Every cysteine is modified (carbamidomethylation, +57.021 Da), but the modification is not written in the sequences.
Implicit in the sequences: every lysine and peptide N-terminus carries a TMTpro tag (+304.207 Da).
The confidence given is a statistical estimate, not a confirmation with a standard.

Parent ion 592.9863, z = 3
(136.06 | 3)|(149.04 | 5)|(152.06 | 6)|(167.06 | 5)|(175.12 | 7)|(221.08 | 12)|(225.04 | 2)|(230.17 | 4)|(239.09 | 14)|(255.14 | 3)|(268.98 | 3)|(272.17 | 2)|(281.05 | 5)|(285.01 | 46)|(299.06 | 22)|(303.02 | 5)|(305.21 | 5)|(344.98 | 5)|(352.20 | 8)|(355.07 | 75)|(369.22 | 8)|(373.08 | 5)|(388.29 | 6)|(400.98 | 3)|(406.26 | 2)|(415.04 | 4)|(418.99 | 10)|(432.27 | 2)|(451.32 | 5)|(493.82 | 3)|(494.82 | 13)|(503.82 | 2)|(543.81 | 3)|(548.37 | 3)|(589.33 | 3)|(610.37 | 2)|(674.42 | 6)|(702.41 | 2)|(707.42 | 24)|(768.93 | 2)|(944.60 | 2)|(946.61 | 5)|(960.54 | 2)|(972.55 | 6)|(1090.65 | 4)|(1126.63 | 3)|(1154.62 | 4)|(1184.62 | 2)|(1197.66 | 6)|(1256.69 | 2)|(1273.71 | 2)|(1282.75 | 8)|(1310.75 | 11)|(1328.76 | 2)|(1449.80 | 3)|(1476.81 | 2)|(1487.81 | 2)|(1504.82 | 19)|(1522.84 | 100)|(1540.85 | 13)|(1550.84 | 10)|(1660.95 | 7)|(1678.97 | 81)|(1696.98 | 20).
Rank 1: TNS[+79.9663]LNRPGALPPR (probable)
PTMs: phosphorylation on S3; Elemental formula: C67[13C]7H127N22[15N]2O24P; Error: +0.1 ppm; Matched intensity: 15%; Protein: SH3 domain-containing kinase-binding protein 1 (Sh3kbp1, Q8R550); Position in protein: 452-464; Species: Mus musculus; Measured neutral mass: 1775.937 Da; Stretches of unproven order: N2-S3, L4-N5, G8-L10
Explained peaks: y1 at 175.12, y2-NH3 at 255.14, y2 at 272.17, tag ion at 305.21, y3-NH3 at 352.20, y3 at 369.22, b1 at 406.26, y8++ at 432.27, b3-H3PO4 at 589.33, y6 at 610.37, b4-H3PO4 at 702.41, y7 at 707.42, y9-NH3 at 960.54, b6-H3PO4 at 972.55, y10 at 1090.65, b8-H3PO4 at 1126.63, b9-H3PO4 at 1197.66, y12-H3PO4 at 1273.71, b10-H3PO4 at 1310.75

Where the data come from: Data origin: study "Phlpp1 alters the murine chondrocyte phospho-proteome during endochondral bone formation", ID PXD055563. Taxonomy: Mus musculus. Proteolysis was carried out with trypsin. MS used: Orbitrap Fusion Lumos.